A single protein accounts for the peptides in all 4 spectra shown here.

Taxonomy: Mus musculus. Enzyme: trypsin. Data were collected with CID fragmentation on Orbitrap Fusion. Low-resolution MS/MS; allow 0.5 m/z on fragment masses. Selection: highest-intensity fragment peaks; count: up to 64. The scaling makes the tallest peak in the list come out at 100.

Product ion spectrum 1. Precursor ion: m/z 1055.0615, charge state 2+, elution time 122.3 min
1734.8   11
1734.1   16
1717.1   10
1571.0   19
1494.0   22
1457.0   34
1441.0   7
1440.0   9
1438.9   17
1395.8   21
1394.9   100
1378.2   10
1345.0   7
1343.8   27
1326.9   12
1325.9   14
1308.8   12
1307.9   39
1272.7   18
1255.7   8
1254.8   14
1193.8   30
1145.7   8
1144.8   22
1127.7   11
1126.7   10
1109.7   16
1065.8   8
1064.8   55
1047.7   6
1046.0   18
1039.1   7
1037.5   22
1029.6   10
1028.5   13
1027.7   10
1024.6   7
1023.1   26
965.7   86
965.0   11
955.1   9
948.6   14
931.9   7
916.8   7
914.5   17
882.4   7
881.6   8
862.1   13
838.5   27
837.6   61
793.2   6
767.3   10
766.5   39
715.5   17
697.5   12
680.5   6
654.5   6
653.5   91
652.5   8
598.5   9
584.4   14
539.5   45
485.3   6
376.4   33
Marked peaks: [(376.4, "y1 +K[TMT6plex]"), (539.5, "y2 +Y"), (653.5, "y3 +N"), (766.5, "y4 +L"), (837.6, "y5 +A"), (965.7, "y6 +Q"), (1064.8, "y7 +V"), (1193.8, "y8 +E"), (1307.9, "y9 +N"), (1394.9, "y10 +S"), (1494.0, "y11 +V"), (862.1, "y13^2 +TQ"), (955.1, "y14^2 +W"), (715.5, "b6"), (1144.8, "b10"), (1272.7, "b11 +Q"), (1343.8, "b12 +A"), (1457.0, "b13 +L"), (1571.0, "b14 +N"), (1734.1, "b15 +Y"), (948.6, "y6-NH3"), (1047.7, "y7-NH3"), (598.5, "b5-H2O"), (697.5, "b6-H2O"), (1027.7, "b9-H2O"), (1126.7, "b10-H2O"), (1127.7, "b10-NH3"), (1254.8, "b11-H2O"), (1325.9, "b12-H2O"), (1438.9, "b13-H2O"), (1046.0, "precursor-H2O^2"), (838.5, "y5 M+1"), (1065.8, "y7 M+1"), (1145.7, "b10 M+1"), (1308.8, "y9 M+1"), (1326.9, "b12-H2O M+1"), (1395.8, "y10 M+1"), (1440.0, "b13-H2O M+1")]
ID: LSWTQVSNEVQALNYK[TMT6plex]
P(correct): 99%
Other candidates: nothing close

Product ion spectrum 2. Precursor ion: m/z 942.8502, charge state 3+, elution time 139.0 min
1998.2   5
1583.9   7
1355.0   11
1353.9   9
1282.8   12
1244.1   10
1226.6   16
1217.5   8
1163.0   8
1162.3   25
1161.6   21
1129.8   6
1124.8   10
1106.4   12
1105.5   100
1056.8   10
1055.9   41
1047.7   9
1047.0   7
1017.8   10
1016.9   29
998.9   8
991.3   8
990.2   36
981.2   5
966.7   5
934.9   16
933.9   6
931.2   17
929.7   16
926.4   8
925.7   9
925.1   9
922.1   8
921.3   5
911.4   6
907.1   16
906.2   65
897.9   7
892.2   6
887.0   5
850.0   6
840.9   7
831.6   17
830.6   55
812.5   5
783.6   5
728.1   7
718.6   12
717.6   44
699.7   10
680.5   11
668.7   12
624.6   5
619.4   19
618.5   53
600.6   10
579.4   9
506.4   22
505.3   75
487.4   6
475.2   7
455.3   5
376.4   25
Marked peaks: [(376.4, "y1 +K[TMT6plex]"), (505.3, "y2 +E"), (618.5, "y3 +L"), (717.6, "y4 +V"), (830.6, "y5 +I"), (929.7, "y6 +V"), (1016.9, "y7 +S"), (1129.8, "y8 +L"), (931.2, "y16^2"), (579.4, "b3 +[TMT6plex]-YSV"), (680.5, "b4 +T"), (966.7, "b7 +ATN"), (1282.8, "b11"), (728.1, "b13^2 +AT"), (1583.9, "b14 +E"), (906.2, "b16^2 +NL"), (1055.9, "b19^2 +SVI"), (1105.5, "b20^2 +V"), (1161.6, "b21^2 +L"), (1226.6, "b22^2 +E"), (487.4, "y2-H2O"), (812.5, "y5-H2O"), (1355.0, "y10-H2O"), (922.1, "y16-H2O^2"), (783.6, "b14-H2O^2"), (990.2, "b18-H2O^2"), (1124.8, "y20^2 or b9"), (506.4, "y2 M+1"), (619.4, "y3 M+1"), (718.6, "y4 M+1"), (831.6, "y5 M+1"), (1017.8, "y7 M+1")]
ID: [TMT6plex]-YSVTATNSAGTATENLSVIVLEK[TMT6plex]
P(correct): 99%
Other candidates: nothing close

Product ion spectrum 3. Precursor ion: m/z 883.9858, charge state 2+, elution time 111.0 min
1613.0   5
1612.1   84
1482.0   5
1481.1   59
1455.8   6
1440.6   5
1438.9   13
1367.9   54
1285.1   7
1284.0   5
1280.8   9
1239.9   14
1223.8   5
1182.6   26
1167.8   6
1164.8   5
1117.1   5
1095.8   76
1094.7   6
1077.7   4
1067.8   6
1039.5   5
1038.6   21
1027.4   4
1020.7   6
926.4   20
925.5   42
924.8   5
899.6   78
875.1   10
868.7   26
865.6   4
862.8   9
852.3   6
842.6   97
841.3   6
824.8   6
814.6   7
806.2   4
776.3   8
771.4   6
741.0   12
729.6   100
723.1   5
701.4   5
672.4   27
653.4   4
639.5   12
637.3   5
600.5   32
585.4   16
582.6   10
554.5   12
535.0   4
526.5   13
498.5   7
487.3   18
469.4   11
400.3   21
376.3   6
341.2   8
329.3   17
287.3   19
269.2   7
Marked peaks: [(287.3, "y2 +MH"), (585.4, "y5 +GQI"), (672.4, "y6 +S"), (771.4, "y7 +V"), (868.7, "y8 +P"), (925.5, "y9 +G"), (1038.6, "y10 +I"), (1167.8, "y11 +E"), (1280.8, "y12 +I"), (1438.9, "y14 +AS"), (329.3, "b1 +[TMT6plex]-V"), (487.3, "b3 +AS"), (600.5, "b4 +I"), (729.6, "b5 +E"), (842.6, "b6 +I"), (899.6, "b7 +G"), (1095.8, "b9 +PV"), (1182.6, "b10 +S"), (1239.9, "b11 +G"), (1481.1, "b13 +QI"), (1612.1, "b14 +M"), (269.2, "y2-H2O"), (1020.7, "y10-H2O"), (469.4, "b3-H2O"), (582.6, "b4-H2O"), (1077.7, "b9-H2O"), (1164.8, "b10-H2O"), (701.4, "a5"), (814.6, "a6"), (1067.8, "a9"), (400.3, "y3 or b2"), (1367.9, "y13 or b12"), (875.1, "precursor-H2O^2"), (926.4, "y9 M+1"), (1039.5, "y10 M+1"), (1482.0, "b13 M+1"), (1613.0, "b14 M+1")]
ID: [TMT6plex]-VASIEIGPVSGQIMH
P(correct): 99%
Other candidates: nothing close

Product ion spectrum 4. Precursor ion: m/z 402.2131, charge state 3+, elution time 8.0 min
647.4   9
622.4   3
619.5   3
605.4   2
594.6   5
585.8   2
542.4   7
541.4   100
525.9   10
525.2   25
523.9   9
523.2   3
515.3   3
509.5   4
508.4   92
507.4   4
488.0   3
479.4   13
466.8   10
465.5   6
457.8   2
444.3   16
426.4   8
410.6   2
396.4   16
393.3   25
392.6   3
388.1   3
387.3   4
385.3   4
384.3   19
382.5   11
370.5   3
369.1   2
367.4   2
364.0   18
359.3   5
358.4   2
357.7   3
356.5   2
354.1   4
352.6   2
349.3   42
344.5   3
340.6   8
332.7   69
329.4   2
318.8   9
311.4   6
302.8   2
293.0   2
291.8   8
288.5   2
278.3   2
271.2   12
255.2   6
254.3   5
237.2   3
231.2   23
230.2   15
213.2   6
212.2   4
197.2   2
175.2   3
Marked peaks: [(231.2, "y2 +PD"), (387.3, "y3 +R"), (444.3, "y4 +G"), (541.4, "y5 +P"), (271.2, "y5^2"), (349.3, "y6^2 +R"), (393.3, "b1 +[TMT6plex]-Y"), (508.4, "b2 +D"), (332.7, "b3^2 +R"), (647.4, "b3-NH3"), (396.4, "precursor-H2O^3"), (509.5, "b2 M+1"), (542.4, "y5 M+1")]
ID: [TMT6plex]-YDRPGRPD
P(correct): 99%
Other candidates: nothing close

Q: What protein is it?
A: Titin (Ttn, A2ASS6).